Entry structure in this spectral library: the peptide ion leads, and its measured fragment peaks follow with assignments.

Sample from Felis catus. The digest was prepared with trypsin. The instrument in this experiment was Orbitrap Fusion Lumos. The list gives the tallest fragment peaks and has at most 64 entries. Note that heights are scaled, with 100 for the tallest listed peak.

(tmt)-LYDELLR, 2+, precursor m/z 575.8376
<pre>
102.055:3.5 <imm(E)>
110.071:3.6
112.087:3.4 <imm(R-NH3)>
115.087:2.0
116.070:4.0
120.081:3.8
136.076:4.1 <imm(Y)>
156.113:3.6
158.092:9.8 <y1-NH3>
175.119:60.3 <y1>
176.159:2.1
188.160:2.1
199.180:2.0
230.170:29.4 <cleaved tag>
237.168:2.0
243.134:1.7 <internal EL>
245.077:1.7 <internal DE>
254.256:1.3
271.176:13.7 <y2-NH3>
288.203:3.3 <y2>
315.259:14.0 <a1>
343.254:22.1 <b1>
358.162:2.0 <internal DEL>
366.247:1.3
376.276:5.3
384.260:3.7 <y3-NH3>
401.287:22.1 <y3>
408.140:4.1 <internal YDE>
446.264:1.9
473.328:3.1
478.321:3.0 <a2>
506.317:8.7 <b2>
512.320:2.5 <y4-H2O>
513.302:2.0 <y4-NH3>
521.222:2.6 <internal YDEL>
523.342:2.8
530.329:68.1 <y4>
549.360:3.5
554.829:3.2
558.345:2.4
566.831:4.4 <precursor-H2O²⁺>
589.287:2.1
621.344:73.4 <b3>
628.328:1.9 <y5-NH3>
645.357:7.3 <y5>
678.349:1.8
678.409:1.4
722.391:12.5 <a4>
750.386:100.0 <b4>
762.375:1.4
808.418:28.1 <y6>
817.469:1.6
835.353:1.3
835.474:12.7 <a5>
863.469:67.1 <b5>
921.501:17.2
948.559:4.3
975.513:8.0
976.543:21.8
977.531:3.0
978.523:6.7
992.538:16.1
993.538:78.2
996.545:39.9
</pre>
Match confidence: 0.99

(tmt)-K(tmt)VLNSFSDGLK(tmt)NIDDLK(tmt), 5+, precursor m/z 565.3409
<pre>
110.071:7.6
120.081:53.9 <imm(F)>
136.075:10.0
175.119:5.9
201.123:9.0
230.170:58.3 <cleaved tag>
248.181:6.3
294.219:7.8 <b1²⁺>
329.754:6.1
343.752:10.1 <b2²⁺>
369.702:6.6
376.276:100.0 <y1>
400.294:23.5 <b3²⁺>
408.806:7.6
430.287:7.8
443.319:10.8
457.316:44.4 <b4²⁺>
463.309:9.0
465.538:9.1
468.245:13.2
472.310:11.0 <internal K(tmt)N>
473.327:7.5
486.834:26.5
489.360:37.5 <y2>
491.826:20.7 <b5-H2O²⁺>
500.832:92.6 <b5²⁺>
526.825:5.9
527.077:6.3
528.371:7.2 <internal GLK(tmt)>
560.369:23.9
574.366:45.8 <b6²⁺>
604.387:39.0 <y3>
615.329:5.5
617.882:13.1 <b7²⁺>
620.387:6.4
620.715:11.6
626.388:60.1 <b11³⁺>
642.411:5.7 <internal GLK(tmt)N>
643.396:6.9 <y7-H2O²⁺>
649.391:7.7
652.403:14.2 <y7²⁺>
655.069:17.7
658.397:16.5
664.065:5.6
664.402:58.0 <b12³⁺>
675.395:34.7 <b8²⁺>
686.326:6.5
694.902:12.0 <b9-H2O²⁺>
701.403:11.6 <y4-H2O>
702.434:8.8
703.906:64.2 <b9²⁺>
712.418:6.8
716.907:5.8
719.414:57.0 <y4>
731.382:5.6
737.456:15.1 <y9²⁺>
740.441:8.7 <b14³⁺>
746.449:6.2
773.440:6.7
778.781:28.1 <b15³⁺>
821.434:6.0
832.494:9.5 <y5>
838.483:11.6 <y11²⁺>
870.530:5.6
</pre>
Match confidence: 0.99

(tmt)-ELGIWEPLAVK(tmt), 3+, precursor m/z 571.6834
<pre>
102.055:7.9 <imm(E)>
110.071:1.2
120.081:3.9
136.076:2.4
143.118:1.5
159.092:35.6 <imm(W)>
170.060:4.1
183.149:30.6 <internal PL-CO>
187.087:8.2
199.071:1.7
211.144:21.1 <internal PL>
216.102:1.3
230.170:15.4 <cleaved tag>
248.181:1.5
282.182:13.6 <internal PLA>
288.203:1.8
294.182:1.5
299.103:6.5
316.129:5.6 <internal WE>
331.218:2.4 <a1>
353.255:1.3
359.213:12.3 <b1>
376.276:53.8 <y1>
378.763:13.6 <y5²⁺>
381.250:1.5 <internal PLAV>
393.215:1.4
405.738:1.4
414.745:6.9
444.303:2.3 <a2>
472.297:10.9 <b2>
475.344:56.2 <y2>
479.266:3.0
501.325:1.4 <a3>
529.319:55.7 <b3>
545.378:1.6
546.382:89.7 <y3>
559.292:1.3
574.303:1.7
575.312:2.2
614.408:23.2 <a4>
628.386:3.2
641.406:2.8
642.403:100.0 <b4>
659.465:27.3 <y4>
672.376:1.6
688.391:1.5
699.425:3.6
711.424:3.2
738.509:1.4
755.514:1.5
756.518:57.2 <y5>
779.404:2.0
784.487:5.3
800.484:11.9 <a5>
802.432:1.7
810.456:1.9
828.478:49.0 <b5>
838.463:1.4
867.549:2.6 <y6-H2O>
885.561:2.4 <y6>
929.528:10.7 <a6>
930.516:3.3
956.519:1.2
957.523:73.5 <b6>
</pre>
Match confidence: 0.99